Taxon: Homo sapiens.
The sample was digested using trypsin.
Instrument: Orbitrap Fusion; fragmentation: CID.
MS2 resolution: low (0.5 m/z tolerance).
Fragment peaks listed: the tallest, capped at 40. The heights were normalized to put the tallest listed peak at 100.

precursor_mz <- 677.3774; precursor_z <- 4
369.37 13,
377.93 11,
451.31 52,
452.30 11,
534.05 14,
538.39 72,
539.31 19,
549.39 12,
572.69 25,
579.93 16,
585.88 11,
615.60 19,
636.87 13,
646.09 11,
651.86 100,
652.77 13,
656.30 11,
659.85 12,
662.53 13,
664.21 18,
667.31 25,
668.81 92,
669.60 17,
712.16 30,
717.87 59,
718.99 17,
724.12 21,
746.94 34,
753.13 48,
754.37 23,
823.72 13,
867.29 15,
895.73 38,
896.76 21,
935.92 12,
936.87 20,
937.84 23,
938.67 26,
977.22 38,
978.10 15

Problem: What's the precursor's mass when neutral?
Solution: It comes to 2705.480 Da, via (m/z − 1.00728) × 4.

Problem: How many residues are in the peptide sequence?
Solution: The peptide has 17 residues.

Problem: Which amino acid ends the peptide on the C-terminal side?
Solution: The residue is lysine (K).

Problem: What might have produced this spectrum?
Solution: (+304.21)-K(+304.21)PNPLANSNTSGYSESK(+304.21)
Conf.: 99%

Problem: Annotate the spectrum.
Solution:
b1++ 369.37
y4++ 377.93
y1 451.31
y1 M+1 452.30
y2 538.39
y2 M+1 539.31
b5++ 579.93
b6++ 615.60
y3 667.31
b10++ 823.72
b11++ 867.29
b12++ 895.73
y15++ 936.87
b13++ 977.22